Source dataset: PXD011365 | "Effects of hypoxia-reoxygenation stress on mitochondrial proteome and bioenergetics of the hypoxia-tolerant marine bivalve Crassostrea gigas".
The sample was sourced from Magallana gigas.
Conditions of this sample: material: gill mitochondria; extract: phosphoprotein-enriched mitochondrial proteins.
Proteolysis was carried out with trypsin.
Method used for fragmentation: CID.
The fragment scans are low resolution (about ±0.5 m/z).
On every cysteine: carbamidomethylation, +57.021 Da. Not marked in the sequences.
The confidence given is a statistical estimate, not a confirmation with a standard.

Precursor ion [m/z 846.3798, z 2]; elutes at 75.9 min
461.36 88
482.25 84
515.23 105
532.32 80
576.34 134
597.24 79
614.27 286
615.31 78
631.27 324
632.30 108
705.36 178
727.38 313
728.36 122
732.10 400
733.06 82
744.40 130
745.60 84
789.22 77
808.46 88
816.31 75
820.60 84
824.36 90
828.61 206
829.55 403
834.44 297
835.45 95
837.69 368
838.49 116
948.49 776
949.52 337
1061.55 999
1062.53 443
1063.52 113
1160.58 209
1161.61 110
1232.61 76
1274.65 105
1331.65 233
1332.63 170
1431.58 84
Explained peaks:
461.36 y4
576.34 y5
705.36 y6
834.44 y7
948.49 y8
1061.55 y9
1160.58 y10
1274.65 y11
1331.65 y12
732.10 y13++
789.22 y14++
532.32 b5
631.27 b6
744.40 b7
1431.58 b13
816.31 y7-H2O
515.23 b5-NH3
614.27 b6-NH3
727.38 b7-NH3
837.69 p-H2O++
615.31 b6-NH3 isotope
632.30 b6 isotope
728.36 b7-NH3 isotope
835.45 y7 isotope
949.52 y8 isotope
1062.53 y9 isotope
1161.61 y10 isotope
Shortlist:
- DNMGNVLNEEDTVNK [99%]
Modifications: none; Precursor mass error: -1.1 ppm; Share of listed intensity explained: 80%; Backbone bonds with an ion: 12 of 14; Order taken from the database: T12-V13, N14-K15